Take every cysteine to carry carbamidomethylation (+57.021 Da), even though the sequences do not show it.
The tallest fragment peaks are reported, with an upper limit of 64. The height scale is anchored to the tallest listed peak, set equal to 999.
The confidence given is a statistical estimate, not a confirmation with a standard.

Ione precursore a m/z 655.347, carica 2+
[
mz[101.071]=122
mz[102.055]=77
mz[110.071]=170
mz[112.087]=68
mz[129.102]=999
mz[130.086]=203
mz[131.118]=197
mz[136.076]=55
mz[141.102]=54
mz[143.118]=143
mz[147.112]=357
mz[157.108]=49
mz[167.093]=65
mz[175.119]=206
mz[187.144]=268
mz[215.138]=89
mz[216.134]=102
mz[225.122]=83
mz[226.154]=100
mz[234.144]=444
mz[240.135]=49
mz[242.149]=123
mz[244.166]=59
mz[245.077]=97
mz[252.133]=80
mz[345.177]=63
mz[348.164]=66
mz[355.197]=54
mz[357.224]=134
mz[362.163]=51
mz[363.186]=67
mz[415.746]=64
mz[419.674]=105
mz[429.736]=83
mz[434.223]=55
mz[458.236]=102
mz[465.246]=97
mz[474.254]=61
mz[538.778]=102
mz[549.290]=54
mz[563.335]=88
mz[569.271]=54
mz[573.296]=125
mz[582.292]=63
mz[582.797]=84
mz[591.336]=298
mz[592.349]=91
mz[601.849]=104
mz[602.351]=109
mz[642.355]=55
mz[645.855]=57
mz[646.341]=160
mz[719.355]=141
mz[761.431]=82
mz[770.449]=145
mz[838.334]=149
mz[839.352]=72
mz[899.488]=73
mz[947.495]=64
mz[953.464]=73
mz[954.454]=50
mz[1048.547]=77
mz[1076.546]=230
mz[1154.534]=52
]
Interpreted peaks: {"147.112": "y1+ +K", "234.144": "y2+ +S", "363.186": "y3+ +E", "434.223": "y4+ +A", "719.355": "y7+ +PST", "953.464": "y9+ +PH", "357.224": "b3+ +ISR", "591.336": "b5+ +PH", "947.495": "b9+", "474.254": "b9++", "1076.546": "b10+ +E", "538.778": "b10++", "582.292": "b11++ +S", "129.102": "y1-H2O+", "130.086": "y1-NH3+", "216.134": "y2-H2O+", "345.177": "y3-H2O+", "429.736": "b8-H2O++", "465.246": "b9-H2O++", "1048.547": "a10+", "646.341": "prec-H2O++", "102.055": "imm(E)", "110.071": "imm(H)", "112.087": "imm(R-NH3)", "582.797": "b11++ isotope"}
Candidates:
1. ISRPHPSTAESK - confident
PTMs: none; Elemental formula: C55H92N18O19; Theoretical neutral mass: 1308.6786 Da; Share of listed intensity explained: 54%; From protein: La-related protein 4 (LARP4, Q71RC2); Taxon: Homo sapiens; Precursor neutral mass: 1308.679 Da; Order taken from the database: I1-R3, P4-H5, P6-T8

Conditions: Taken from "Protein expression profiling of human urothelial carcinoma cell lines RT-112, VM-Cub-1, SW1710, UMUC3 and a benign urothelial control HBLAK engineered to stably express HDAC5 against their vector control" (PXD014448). In terms of species, the sample is from Homo sapiens. The sample: strain: UM-UC-3; material: cultured cells; genotype: empty vector control; health: urothelial carcinoma; medium: DMEM GlutaMAX with 10% fetal calf serum. Proteins were proteolysed with trypsin. Mass spectrometer: Q Exactive. Fragmentation method: HCD.